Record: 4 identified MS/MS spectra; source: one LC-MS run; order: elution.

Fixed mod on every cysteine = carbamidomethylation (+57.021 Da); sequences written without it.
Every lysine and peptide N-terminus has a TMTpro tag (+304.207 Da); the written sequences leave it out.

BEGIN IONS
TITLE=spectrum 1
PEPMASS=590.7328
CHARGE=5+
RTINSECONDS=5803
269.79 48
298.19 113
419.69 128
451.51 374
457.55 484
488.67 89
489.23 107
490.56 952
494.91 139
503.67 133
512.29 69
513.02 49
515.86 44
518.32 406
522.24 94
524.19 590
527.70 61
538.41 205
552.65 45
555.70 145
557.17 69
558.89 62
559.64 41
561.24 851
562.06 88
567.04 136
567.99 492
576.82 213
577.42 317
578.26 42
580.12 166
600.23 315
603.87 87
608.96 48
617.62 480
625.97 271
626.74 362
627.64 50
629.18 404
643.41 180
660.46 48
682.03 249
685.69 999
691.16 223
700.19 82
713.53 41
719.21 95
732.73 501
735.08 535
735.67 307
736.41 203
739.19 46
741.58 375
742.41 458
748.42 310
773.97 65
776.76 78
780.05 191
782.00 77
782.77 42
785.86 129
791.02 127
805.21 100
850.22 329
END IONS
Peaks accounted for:
451.51 y1 +K
538.41 y2 +S
269.79 y2^2
512.29 y8^2
576.82 y9^2 +E
626.74 y10^2 +V
691.16 y11^2 +E
741.58 y12^2 +T
791.02 y13^2 +V
629.18 b6^2
685.69 b7^2 +L
735.08 b8^2 +V
850.22 b10^2 +TE
682.03 y11-18^2
Candidates:
  EKGADFLVTEVENGGSLGSK - 0.99

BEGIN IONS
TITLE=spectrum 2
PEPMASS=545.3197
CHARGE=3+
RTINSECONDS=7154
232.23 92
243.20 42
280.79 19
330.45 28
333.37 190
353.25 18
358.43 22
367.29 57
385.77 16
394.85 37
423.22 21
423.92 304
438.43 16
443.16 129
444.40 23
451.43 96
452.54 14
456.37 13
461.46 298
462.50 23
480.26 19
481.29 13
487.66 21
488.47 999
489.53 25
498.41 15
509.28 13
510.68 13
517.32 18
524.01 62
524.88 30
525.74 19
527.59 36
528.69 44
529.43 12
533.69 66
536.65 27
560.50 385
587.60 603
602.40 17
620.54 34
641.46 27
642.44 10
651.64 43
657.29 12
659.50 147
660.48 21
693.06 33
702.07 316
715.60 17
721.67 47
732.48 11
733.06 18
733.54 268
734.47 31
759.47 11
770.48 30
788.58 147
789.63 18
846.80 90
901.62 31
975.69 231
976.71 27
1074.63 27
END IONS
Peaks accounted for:
232.23 y2 +GR
333.37 y3 +T
461.46 y4 +Q
560.50 y5 +V
659.50 y6 +V
330.45 y6^2
788.58 y7 +E
394.85 y7^2
901.62 y8 +L
451.43 y8^2
620.54 b3 +IDS
733.54 b4 +I
846.80 b5 +L
423.92 b5^2
975.69 b6 +E
488.47 b6^2
587.60 b8^2 +VV
651.64 b9^2 +Q
702.07 b10^2 +T
693.06 b10-18^2
721.67 b11-18^2
462.50 y4+i
660.48 y6+i
734.47 b4+i
789.63 y7+i
976.71 b6+i
Candidates:
  IDSILEVVQTGR - 0.99

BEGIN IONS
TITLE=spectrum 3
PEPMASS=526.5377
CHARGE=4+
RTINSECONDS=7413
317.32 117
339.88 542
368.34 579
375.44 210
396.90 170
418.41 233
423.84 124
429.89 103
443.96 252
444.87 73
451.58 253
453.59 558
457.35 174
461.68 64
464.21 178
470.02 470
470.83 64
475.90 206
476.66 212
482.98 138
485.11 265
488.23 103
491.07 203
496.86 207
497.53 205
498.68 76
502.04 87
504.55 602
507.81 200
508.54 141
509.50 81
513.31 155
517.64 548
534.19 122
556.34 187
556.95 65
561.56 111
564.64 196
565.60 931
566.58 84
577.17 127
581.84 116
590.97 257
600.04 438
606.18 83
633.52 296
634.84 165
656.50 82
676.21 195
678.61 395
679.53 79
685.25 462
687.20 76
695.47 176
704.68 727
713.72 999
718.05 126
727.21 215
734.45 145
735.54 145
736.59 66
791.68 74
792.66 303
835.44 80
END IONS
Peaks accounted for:
375.44 y3 +SLR
504.55 y4 +E
633.52 y5 +E
734.45 y6 +T
835.44 y7 +T
482.98 y8^2 +E
556.34 y9^2 +F
600.04 y10^2 +S
656.50 y11^2 +L
685.25 y12^2 +G
713.72 y13^2 +G
565.60 b2 +LF
678.61 b3 +I
792.66 b5 +GG
791.68 b12-18^2
418.41 b1 or y7^2
566.58 b2+i
679.53 b3+i
Candidates:
  LFIGGLSFETTEESLR - 0.99

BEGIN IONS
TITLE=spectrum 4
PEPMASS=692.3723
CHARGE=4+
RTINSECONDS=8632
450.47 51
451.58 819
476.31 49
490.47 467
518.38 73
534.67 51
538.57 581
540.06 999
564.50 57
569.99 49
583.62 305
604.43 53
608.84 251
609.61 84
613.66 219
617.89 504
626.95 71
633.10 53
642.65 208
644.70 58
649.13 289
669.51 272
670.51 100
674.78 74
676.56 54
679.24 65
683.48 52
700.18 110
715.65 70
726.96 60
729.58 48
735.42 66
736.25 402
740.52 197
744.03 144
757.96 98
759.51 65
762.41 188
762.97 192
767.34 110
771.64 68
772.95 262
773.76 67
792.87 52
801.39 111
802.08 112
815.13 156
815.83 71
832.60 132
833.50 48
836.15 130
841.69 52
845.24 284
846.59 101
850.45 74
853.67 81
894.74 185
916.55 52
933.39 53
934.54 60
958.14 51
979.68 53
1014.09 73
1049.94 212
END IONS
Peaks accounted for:
451.58 y1 +K
538.57 y2 +S
669.51 y3 +M
740.52 y4 +A
853.67 y5 +L
613.66 y9^2
649.13 y10^2 +A
757.96 y12^2 +MS
845.24 y14^2 +SS
894.74 y15^2 +V
518.38 b2 +NV
832.60 b5 +VSQ
979.68 b6 +F
540.06 b7^2 +V
583.62 b8^2 +S
736.25 b11^2 +SMS
771.64 b12^2 +A
815.13 b13^2 +S
1049.94 b18^2
490.47 a2
670.51 y3+i
833.50 b5+i
Candidates:
  NVVSQFVSSMSASADVLAMSK - 0.99

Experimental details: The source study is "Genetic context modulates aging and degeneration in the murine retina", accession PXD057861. Origin (species): Mus musculus. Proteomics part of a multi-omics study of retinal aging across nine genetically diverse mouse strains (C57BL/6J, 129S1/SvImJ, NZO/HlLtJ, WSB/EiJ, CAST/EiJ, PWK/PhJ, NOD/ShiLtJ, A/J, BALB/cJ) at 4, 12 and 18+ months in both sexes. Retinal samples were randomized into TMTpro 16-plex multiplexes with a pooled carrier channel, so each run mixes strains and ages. Protein cleavage by trypsin. Note that the data were acquired on Orbitrap Eclipse with CID fragmentation. Fragment tolerance: 0.5 m/z.